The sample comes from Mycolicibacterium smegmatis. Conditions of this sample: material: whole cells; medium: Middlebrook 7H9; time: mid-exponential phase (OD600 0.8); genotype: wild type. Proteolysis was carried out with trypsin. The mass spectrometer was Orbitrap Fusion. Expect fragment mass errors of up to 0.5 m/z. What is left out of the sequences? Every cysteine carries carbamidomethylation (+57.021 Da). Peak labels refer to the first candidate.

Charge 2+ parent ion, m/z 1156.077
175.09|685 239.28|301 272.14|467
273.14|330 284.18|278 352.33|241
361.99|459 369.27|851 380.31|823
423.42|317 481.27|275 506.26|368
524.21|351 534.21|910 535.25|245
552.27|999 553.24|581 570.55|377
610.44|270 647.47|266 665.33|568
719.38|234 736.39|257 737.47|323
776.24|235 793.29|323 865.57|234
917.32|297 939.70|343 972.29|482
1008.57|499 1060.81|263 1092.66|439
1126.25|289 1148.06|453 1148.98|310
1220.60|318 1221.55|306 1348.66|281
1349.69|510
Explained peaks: {"y1": 175.09, "y2": 272.14, "y3": 369.27, "y4": 506.26, "y8": 1008.57, "y10": 1220.60, "y12": 1348.66, "b3": 380.31, "b4": 481.27, "b5": 552.27, "b6": 665.33, "b7": 736.39, "b8": 793.29, "b5-H2O": 534.21, "b6-H2O": 647.47, "b7-NH3": 719.38, "a3 or y3-NH3": 352.33, "b5-H2O M+1": 535.25, "y10 M+1": 1221.55}
Candidate sequences:
1. ELHTAIAGAVGAPDEPEFHPPR: very high
Modified residues: none; Bond coverage: 13 of 21; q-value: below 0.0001; From protein: UDP-glucose 4-epimerase (MSMEG_6142, A0R5C5); Measured neutral mass: 2310.139 Da; Residues whose order the peaks leave open: E1-H3, A9-V10, G11-A12, P13-D14, E15-F18